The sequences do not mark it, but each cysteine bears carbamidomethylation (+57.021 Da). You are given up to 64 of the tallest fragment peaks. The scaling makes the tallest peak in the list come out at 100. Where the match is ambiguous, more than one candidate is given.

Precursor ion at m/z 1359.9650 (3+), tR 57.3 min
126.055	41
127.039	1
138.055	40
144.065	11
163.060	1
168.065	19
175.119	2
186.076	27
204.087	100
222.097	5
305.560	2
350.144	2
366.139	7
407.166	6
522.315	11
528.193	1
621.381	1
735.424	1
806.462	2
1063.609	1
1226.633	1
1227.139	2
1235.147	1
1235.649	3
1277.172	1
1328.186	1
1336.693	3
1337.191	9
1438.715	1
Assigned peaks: y1 +R at 175.119, y4 +PHL at 522.315, y5 +V at 621.381, y6 +N at 735.424, y7 +A at 806.462, y10 +GSL at 1063.609, HexNAc fragment at 138.055, HexNAc fragment at 144.065, HexNAc-2H2O at 168.065, HexNAc-H2O at 186.076, HexNAc at 204.087, HexHexNAc at 366.139, Hex2HexNAc at 528.193, Y0++ at 1235.147, Y1++ at 1336.693, Y0++ isotope at 1235.649, Y1++ isotope at 1337.191
Candidate sequences:
- LGLSFNSITVMENGSLANVPHLR with an N-glycan of about 1607 Da, composition not settled, taking the precursor as the M+2 isotope peak 0.90

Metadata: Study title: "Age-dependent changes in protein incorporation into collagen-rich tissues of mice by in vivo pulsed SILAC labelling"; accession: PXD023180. Sample source (organism): Mus musculus. Sample conditions: treatment: pulsed SILAC heavy lysine diet. Digestion enzyme: trypsin. Peptide fragmentation: HCD.